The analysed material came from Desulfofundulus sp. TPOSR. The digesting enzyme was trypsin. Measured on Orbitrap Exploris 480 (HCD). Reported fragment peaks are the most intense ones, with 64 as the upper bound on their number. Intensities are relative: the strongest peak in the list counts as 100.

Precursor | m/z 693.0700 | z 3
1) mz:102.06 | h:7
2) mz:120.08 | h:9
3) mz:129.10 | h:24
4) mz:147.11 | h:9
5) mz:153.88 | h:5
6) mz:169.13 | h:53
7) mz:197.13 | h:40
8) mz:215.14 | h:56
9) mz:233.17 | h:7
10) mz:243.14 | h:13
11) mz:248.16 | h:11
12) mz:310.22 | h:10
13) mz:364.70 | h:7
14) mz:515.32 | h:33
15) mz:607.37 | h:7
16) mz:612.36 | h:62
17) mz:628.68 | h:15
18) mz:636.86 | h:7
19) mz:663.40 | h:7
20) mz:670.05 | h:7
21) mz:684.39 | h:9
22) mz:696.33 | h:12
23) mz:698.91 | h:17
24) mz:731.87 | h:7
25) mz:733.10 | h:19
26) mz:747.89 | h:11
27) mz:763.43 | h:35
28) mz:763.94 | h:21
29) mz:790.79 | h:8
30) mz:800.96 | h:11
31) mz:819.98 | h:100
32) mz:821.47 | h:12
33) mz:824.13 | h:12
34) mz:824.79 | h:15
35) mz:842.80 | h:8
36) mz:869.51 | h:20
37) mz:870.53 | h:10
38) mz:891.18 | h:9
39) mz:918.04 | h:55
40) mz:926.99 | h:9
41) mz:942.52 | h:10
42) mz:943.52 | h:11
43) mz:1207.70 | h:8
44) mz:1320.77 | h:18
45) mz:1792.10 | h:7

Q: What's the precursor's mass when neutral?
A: Mass (neutral) 2076.188 Da, computed as (m/z − 1.00728) × 3.

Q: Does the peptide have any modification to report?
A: No modifications to list.

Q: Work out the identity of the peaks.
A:
- 147.11: y1 +K
- 248.16: y2 +T
- 515.32: y5 +PGL
- 663.40: y12²⁺
- 698.91: y13²⁺ +A
- 763.43: y14²⁺ +E
- 819.98: y15²⁺ +L
- 869.51: y16²⁺ +V
- 918.04: y17²⁺ +P
- 612.36: y17³⁺
- 243.14: b2 +EI
- 1320.77: b12
- 129.10: y1-H2O
- 821.47: b15-H2O²⁺
- 102.06: a1
- 215.14: a2
- 169.13: internal PV-CO
- 197.13: internal PV
- 310.22: internal IPV

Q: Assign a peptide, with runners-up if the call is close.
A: EIPVLEALARVEEIPGLTK (99%)